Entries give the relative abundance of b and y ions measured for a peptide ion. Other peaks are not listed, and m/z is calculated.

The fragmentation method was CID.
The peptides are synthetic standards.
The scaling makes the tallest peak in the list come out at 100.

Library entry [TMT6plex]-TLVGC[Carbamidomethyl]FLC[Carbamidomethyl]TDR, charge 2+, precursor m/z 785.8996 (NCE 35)
290.146 2 y(2)
331.218 36 b(1)
332.658 1 y(5)^2
391.194 5 y(3)
444.302 53 b(2)
514.718 1 y(8)^2
543.370 48 b(3)
551.224 8 y(4)
600.392 14 b(4)
620.794 1 y(10)^2
664.308 9 y(5)
760.422 26 b(5)
811.377 11 y(6)
907.491 32 b(6)
971.407 12 y(7)
1020.575 37 b(7)
1028.429 100 y(8)
1127.497 53 y(9)
1180.606 11 b(8)
1240.581 38 y(10)
1281.653 6 b(9)
1396.680 64 b(10)

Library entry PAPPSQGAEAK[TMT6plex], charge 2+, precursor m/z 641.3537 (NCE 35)
376.276 2 y(1)
447.313 2 y(2)
557.309 100 y(9)^2
576.355 2 y(3)
592.827 11 y(10)^2
704.414 2 y(5)
1016.557 1 y(8)

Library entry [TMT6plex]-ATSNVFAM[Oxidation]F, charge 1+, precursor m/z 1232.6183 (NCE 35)
402.255 3 b(2)
489.287 5 b(3)
603.330 38 b(4)
702.398 66 b(5)
831.371 2 y(7)
849.467 77 b(6)
920.504 100 b(7)
932.418 2 y(8)
1067.539 45 b(8)

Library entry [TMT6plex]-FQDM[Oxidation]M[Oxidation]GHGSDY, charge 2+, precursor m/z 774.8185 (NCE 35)
297.108 1 y(2)
377.239 2 b(1)
441.162 2 y(4)
505.297 5 b(2)
522.674 16 y(9)^2
554.741 25 b(7)^2
578.221 8 y(5)
583.252 16 b(8)^2
586.703 2 y(10)^2
620.324 49 b(3)
626.768 13 b(9)^2
635.242 7 y(6)
684.281 100 b(10)^2
782.277 2 y(7)
914.395 6 b(5)
929.313 15 y(8)
971.416 13 b(6)
1044.340 6 y(9)
1108.475 6 b(7)

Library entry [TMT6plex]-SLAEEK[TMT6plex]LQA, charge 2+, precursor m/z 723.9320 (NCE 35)
317.202 8 b(1)
430.286 11 b(2)
501.323 10 b(3)
558.837 24 b(6)^2
615.379 36 b(7)^2
630.366 17 b(4)
679.408 100 b(8)^2
688.456 39 y(4)
759.409 12 b(5)
817.498 14 y(5)
946.541 11 y(6)
1017.578 15 y(7)
1116.667 2 b(6)
1130.662 8 y(8)
1229.751 2 b(7)